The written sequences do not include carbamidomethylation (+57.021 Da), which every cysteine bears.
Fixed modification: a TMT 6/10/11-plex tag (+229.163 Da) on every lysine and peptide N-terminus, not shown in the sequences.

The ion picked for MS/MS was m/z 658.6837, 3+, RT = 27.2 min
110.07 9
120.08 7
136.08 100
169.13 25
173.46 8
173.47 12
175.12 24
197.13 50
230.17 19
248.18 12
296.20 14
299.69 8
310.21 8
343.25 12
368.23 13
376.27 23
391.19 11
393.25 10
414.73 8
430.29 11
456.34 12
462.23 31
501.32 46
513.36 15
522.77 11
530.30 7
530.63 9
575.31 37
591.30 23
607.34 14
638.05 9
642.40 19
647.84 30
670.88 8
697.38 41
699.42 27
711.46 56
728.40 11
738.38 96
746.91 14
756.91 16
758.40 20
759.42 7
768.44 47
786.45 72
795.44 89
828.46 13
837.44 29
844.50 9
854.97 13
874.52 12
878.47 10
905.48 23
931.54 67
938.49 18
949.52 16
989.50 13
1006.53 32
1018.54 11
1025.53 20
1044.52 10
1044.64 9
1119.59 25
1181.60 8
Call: ILGEGSYSTVYLATDR [99%]
Protein's organism: Chaetomium thermophilum
Observed mass: 1973.029 Da
Residues whose order the peaks leave open: T14-D15
Fragment assignments:
immonium Y	136.08
y6	738.38
b6	786.45
b6-18	768.44
y5	575.31
y4	462.23
y7	837.44
b5	699.42
b9-18	1119.59
y1	175.12
y9	1025.53
cleaved tag	230.17
b4	642.40
y8	938.49
b7	949.52
b3	513.36
b1	343.25
b2	456.34
y3	391.19
b8-18	1018.54

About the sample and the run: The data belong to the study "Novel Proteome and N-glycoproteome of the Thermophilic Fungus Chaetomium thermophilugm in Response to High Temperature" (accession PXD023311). Biological source: Thermochaetoides thermophila. Recorded for this sample: strain: CGMCC 3.17990; material: mycelium; medium: CCM medium; time: 3 days growth; temperature: 30, 50 and 55 °C mixed in one TMT set; fraction: 5. The protein sample was treated with trypsin for digestion. Recorded with HCD fragmentation (instrument: Q Exactive Plus).